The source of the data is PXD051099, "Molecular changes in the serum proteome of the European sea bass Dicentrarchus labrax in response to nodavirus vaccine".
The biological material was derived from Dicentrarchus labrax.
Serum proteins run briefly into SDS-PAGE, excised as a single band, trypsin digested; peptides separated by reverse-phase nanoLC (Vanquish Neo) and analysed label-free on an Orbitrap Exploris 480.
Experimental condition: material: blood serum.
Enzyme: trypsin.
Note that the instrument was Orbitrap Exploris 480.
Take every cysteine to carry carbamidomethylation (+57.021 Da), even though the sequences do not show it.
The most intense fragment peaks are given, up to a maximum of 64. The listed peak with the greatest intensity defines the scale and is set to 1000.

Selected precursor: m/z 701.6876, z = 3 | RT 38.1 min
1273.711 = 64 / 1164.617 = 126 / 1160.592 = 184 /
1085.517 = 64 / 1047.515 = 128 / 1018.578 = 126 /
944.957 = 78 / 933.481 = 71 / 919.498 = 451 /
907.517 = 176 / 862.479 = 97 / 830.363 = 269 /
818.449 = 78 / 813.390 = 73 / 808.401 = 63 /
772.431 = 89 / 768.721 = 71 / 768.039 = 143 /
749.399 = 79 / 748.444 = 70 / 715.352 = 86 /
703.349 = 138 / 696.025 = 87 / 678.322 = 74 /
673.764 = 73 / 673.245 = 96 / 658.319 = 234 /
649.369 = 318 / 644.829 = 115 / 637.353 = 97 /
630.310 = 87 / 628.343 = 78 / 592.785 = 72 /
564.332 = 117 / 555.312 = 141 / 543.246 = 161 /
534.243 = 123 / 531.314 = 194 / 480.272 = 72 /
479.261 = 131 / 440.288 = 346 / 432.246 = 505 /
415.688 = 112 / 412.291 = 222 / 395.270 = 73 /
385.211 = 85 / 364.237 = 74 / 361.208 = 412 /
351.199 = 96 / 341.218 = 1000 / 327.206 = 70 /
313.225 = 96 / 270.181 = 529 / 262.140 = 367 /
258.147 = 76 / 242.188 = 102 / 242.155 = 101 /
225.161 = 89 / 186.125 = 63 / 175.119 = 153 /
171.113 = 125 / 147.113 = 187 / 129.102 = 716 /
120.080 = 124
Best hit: DGGKGDKGDPGTVGNVGLGFQK
Confidence: high, 90%
Modified residues: none
Precursor mass error: +0.8 ppm
Share of listed intensity explained: 40%
Cleavages seen: 9 of 21
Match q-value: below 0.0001
Precursor neutral mass: 2102.041 Da
Residues the ladder does not order: D1-K7, G8-D9, P10-T12, G17-L18, G19-Q21
Interpreted peaks: 120.080 -> imm. F | 129.102 -> y1-H2O+ | 147.113 -> y1+ | 258.147 -> y2-NH3+ | 270.181 -> VGL internal | 327.206 -> VGLG internal | 415.688 -> b9++ | 479.261 -> y4+ | 534.243 -> b12-H2O++ | 543.246 -> b12++ | 592.785 -> b13++ | 628.343 -> y13-H2O++ | 637.353 -> y13++ | 649.369 -> y6+ | 658.319 -> b7+ | 678.322 -> b15++ | 696.025 -> precursor-NH3+++ | 748.444 -> y7+ | 830.363 -> b9+ | 862.479 -> y8+ | 919.498 -> y9+ | 1018.578 -> y10+ | 1273.711 -> y13+